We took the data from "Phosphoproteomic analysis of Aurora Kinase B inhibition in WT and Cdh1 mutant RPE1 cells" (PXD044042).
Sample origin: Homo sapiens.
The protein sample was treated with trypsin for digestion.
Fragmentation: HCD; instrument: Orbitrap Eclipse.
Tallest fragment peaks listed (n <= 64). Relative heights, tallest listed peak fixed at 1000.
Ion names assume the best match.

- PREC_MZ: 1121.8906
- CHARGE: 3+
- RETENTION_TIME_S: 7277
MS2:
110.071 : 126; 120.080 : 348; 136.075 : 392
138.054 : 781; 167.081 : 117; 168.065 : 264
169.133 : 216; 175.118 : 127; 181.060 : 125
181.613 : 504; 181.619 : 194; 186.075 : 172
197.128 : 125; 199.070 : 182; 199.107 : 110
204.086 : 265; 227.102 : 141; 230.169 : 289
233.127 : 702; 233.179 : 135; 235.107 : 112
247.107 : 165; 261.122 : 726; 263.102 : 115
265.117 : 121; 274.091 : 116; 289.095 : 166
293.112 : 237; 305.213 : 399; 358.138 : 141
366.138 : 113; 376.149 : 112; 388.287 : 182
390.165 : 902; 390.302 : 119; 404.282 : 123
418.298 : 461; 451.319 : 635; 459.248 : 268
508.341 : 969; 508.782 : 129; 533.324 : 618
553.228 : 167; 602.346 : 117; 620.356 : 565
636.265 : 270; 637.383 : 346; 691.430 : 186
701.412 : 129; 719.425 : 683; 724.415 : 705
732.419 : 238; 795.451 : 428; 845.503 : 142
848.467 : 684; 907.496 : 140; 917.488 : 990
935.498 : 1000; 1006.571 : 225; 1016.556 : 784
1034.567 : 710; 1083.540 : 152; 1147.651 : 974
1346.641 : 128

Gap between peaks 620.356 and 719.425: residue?
It works out to 99.069, which fits valine (V) (residue mass 99.068).

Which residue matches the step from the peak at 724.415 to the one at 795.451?
That is a gap of 71.036, so it matches alanine (A) (residue mass 71.037).

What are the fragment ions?
* 451.319 = y1 +K[+304.2071]
* 508.341 = y2 +G
* 637.383 = y3 +E
* 724.415 = y4 +S
* 795.451 = y5 +A
* 1083.540 = y7 +C[+57.0215]Q
* 418.298 = b1 +[+304.2071]-L
* 533.324 = b2 +D
* 620.356 = b3 +S
* 719.425 = b4 +V
* 848.467 = b5 +E
* 935.498 = b6 +S
* 1034.567 = b7 +V
* 1147.651 = b8 +L
* 602.346 = b3-H2O
* 701.412 = b4-H2O
* 917.488 = b6-H2O
* 1016.556 = b7-H2O
* 390.302 = a1
* 691.430 = a4
* 1006.571 = a7
* 233.127 = internal PY-CO
* 235.107 = internal FD-CO
* 247.107 = internal YT-H2O
* 261.122 = internal PY
* 263.102 = internal FD
* 265.117 = internal YT
* 289.095 = internal C[+57.0215]Q
* 293.112 = internal YE
* 390.165 = internal PYE
* 553.228 = internal PYEY
* 120.080 = immonium F
* 136.075 = immonium Y
* 305.213 = tag ion

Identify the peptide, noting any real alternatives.
[+304.2071]-LDSVESVLPYEYTAFDFC[+57.0215]QASEGK[+304.2071] - 99%

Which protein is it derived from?
Transmembrane 9 superfamily member 2 (TM9SF2, Q99805), residues 67 to 90.

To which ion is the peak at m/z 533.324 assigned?
m/z 533.324 is due to b2, that is, the first 2 residues (LD), charge 1+.

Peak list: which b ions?
b1, b2, b3, b4, b5, b6, b7 and b8.